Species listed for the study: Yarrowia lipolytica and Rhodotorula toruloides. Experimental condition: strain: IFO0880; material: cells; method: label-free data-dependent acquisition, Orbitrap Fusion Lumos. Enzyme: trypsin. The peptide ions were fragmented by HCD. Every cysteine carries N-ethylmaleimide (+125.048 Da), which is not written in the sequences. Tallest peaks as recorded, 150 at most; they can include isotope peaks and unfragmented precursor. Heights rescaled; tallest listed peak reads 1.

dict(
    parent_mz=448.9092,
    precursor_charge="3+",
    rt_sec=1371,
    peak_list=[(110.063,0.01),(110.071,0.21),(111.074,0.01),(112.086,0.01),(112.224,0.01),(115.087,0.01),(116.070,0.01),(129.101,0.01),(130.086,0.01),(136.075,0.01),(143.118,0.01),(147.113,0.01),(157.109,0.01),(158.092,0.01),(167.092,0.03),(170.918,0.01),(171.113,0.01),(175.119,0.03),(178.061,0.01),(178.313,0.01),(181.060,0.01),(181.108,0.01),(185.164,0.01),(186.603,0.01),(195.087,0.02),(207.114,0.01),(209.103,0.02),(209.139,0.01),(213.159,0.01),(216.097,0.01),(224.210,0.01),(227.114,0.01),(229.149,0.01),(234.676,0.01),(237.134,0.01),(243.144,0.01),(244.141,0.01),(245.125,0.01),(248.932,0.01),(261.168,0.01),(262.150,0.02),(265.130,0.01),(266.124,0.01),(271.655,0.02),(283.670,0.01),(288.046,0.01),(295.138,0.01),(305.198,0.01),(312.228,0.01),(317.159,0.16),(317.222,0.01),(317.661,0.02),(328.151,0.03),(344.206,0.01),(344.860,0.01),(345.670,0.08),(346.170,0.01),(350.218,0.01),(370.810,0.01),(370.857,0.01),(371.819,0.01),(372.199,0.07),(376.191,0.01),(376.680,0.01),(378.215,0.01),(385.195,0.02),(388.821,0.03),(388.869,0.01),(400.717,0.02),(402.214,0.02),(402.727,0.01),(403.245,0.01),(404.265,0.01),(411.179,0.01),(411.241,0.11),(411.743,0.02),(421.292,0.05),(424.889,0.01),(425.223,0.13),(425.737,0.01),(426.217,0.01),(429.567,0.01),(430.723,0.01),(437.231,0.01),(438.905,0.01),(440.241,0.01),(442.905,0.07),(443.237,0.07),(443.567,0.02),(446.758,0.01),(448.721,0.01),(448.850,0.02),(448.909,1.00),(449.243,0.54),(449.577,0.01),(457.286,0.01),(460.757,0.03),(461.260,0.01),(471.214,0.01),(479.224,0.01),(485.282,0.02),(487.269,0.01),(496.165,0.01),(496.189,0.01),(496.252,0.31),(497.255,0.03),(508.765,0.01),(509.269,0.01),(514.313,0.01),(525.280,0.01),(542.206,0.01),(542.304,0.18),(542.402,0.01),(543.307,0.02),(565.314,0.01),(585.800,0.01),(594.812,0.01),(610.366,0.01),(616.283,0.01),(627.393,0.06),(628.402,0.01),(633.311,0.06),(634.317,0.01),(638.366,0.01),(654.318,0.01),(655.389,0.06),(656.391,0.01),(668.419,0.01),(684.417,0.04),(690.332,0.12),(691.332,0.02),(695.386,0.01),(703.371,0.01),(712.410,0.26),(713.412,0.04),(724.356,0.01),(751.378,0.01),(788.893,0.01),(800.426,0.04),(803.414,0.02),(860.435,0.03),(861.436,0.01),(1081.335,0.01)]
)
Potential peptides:
* RSQLGLGHAYSR: 99%
PTMs: none | Molecular formula: C57H93N21O17 | Monoisotopic mass: 1343.7058 Da | Error: -0.0 ppm | Intensity explained: 81% | Cleavages seen: 11 of 11 | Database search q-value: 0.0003 | Order not shown by the fragments: none
Explained peaks: 448.909: parent(3+) | 449.243: parent(3+) M+1 | 496.252: y4 | 712.410: b7 | 110.071: imm(H) | 542.304: b5 | 317.159: y5(2+) | 690.332: y6 | 345.670: y6(2+) | 442.905: parent-H2O(3+) | 372.199: b3 | 443.237: parent-H2O(3+) M+1 | 655.389: b6 | 633.311: y5 | 627.393: a6 | 684.417: a7 | 713.412: b7 M+1 | 497.255: y4 M+1 | 460.757: b9(2+) | 167.092: int(GH-CO) | 860.435: y8 | 175.119: y1 | 195.087: int(GH) | 317.661: y5(2+) M+1 | 443.567: parent-H2O(3+) M+2 | 543.307: b5 M+1 | 262.150: y2 | 271.655: b5(2+) | 691.332: y6 M+1 | 402.214: y7(2+) | 803.414: y7 | 485.282: b4 | 209.103: int(HA) | 430.723: y8(2+) | 346.170: y6(2+) M+1 | 457.286: a4 | 695.386: b7-NH3 | 594.812: y11(2+) | 245.125: y2-NH3 | 514.313: a5 | 266.124: int(GHA) | 656.391: b6 M+1 | 525.280: b5-NH3 | 136.075: imm(Y) | 479.224: y4-NH3 | 628.402: a6 M+1 | 634.317: y5 M+1 | 243.144: b4(2+) | 449.577: parent(3+) M+2 | 181.108: int(HA-CO) | 861.436: y8 M+1 | 157.109: y1-H2O | 171.113: int(LG) | 344.206: a3 | 461.260: b9(2+) M+1 | 216.097: int(SQ) | 112.086: imm(R-NH3) | 616.283: y5-NH3 | 143.118: int(LG-CO) | 227.114: b2-NH3 | 186.603: b3(2+) | 585.800: b11(2+) | 158.092: y1-NH3 | 638.366: b6-NH3 | 487.269: y9(2+) | 244.141: b2 | 111.074: imm(H) M+1